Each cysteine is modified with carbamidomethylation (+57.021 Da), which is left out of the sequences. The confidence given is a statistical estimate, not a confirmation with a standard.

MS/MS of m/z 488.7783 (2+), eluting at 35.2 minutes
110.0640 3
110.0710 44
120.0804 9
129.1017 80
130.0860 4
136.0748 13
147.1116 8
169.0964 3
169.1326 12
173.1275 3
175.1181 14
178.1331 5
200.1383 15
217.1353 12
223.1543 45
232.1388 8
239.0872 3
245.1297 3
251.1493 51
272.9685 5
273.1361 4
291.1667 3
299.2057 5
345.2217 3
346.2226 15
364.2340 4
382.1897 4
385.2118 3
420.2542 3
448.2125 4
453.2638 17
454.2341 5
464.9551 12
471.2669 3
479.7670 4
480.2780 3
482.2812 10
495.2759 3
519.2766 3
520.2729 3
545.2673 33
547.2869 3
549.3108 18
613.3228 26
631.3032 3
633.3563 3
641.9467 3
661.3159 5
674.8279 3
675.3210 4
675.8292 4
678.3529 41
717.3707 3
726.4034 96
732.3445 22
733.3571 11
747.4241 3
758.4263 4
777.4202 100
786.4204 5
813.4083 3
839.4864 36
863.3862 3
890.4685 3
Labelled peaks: 110.0710 is imm(H), 175.1181 is y1, 217.1353 is int. LM-CO, 223.1543 is a2, 232.1388 is y2, 245.1297 is int. LM, 251.1493 is b2, 345.2217 is y3, 346.2226 is b3-H2O, 364.2340 is b3, 382.1897 is int. LMH, 420.2542 is y7^2, 479.7670 is precursor-H2O^2, 482.2812 is y4, 495.2759 is b4, 613.3228 is y5, 726.4034 is y6, 839.4864 is y7
Proposed peptides:
  HLLMHLGR, probability 0.99
Modified residues: none
Molecular formula: C43H73N15O9S
Precursor mass error: -1.6 ppm
Explained intensity: 43%
Protein: C-C chemokine receptor type 3 (CCR3, P51677)
Protein's organism: Homo sapiens
Residues the ladder does not order: none

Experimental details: Material from Homo sapiens was analysed. Proteins were subjected to digestion with trypsin. Fragmented using HCD.